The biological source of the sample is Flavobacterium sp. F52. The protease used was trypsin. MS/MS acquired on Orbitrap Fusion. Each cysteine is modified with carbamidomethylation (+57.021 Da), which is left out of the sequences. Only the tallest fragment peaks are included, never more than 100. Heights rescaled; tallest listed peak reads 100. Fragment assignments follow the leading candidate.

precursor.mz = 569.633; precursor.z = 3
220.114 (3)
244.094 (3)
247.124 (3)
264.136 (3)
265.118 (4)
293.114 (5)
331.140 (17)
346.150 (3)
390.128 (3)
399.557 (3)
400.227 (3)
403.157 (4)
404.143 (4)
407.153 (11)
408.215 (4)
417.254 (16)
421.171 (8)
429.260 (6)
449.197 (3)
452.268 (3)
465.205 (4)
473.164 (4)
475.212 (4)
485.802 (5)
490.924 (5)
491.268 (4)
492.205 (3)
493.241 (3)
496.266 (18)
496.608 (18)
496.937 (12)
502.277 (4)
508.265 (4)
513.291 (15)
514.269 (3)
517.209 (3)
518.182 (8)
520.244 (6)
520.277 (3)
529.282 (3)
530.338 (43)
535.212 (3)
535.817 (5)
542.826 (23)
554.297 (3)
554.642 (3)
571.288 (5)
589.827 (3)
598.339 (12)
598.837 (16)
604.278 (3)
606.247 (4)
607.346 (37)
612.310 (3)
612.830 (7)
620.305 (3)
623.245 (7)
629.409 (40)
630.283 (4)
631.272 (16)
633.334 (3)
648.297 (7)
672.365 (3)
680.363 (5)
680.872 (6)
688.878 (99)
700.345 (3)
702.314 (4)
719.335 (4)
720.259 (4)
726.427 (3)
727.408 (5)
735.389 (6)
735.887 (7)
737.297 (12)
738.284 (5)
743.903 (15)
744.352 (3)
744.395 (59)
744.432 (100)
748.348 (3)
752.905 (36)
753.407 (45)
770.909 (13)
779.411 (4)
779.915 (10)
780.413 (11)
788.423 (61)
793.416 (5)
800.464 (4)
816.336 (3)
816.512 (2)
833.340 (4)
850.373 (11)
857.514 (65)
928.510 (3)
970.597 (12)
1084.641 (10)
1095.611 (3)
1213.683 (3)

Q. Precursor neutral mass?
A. 1705.877 Da, which is the difference m/z − 1.00728 multiplied by 3.

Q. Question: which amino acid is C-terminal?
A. Arginine (R)

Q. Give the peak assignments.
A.
mz,ion
417.254,y3+
530.338,y4+
629.409,y5+
744.432,y6+
857.514,y7+
429.260,y7++
970.597,y8+
485.802,y8++
1084.641,y9+
542.826,y9++
1213.683,y10+
607.346,y10++
688.878,y11++
752.905,y12++
788.423,y13++
331.140,b3+
623.245,b5+
737.297,b6+
850.373,b7+
400.227,y3-NH3+
726.427,y6-H2O+
727.408,y6-NH3+
598.339,y10-H2O++
598.837,y10-NH3++
680.363,y11-NH3++
743.903,y12-H2O++
744.395,y12-NH3++
779.411,y13-H2O++
779.915,y13-NH3++
720.259,b6-NH3+
833.340,b7-NH3+
265.118,int. YE-CO
293.114,int. YE
403.157,int. QYE-H2O
407.153,int. YEN
421.171,int. QYE
492.205,int. AQYE
535.212,int. QYEN
753.407,y12++ isotope
780.413,y13-NH3++ isotope

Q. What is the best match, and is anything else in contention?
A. MAQYENLLDVLNKR (0.99)

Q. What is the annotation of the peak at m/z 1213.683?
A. m/z 1213.683 is labelled y10+, which refers to the last 10 residues (ENLLDVLNKR), charge 1+.

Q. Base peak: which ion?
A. Peak m/z 744.432 -> y6+: the last 6 residues (DVLNKR), charge 1+.

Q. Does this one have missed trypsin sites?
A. 1 in total, after K13.

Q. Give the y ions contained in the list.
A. y3, y4, y5, y6, y7, y8, y9, y10, y11, y12 and y13.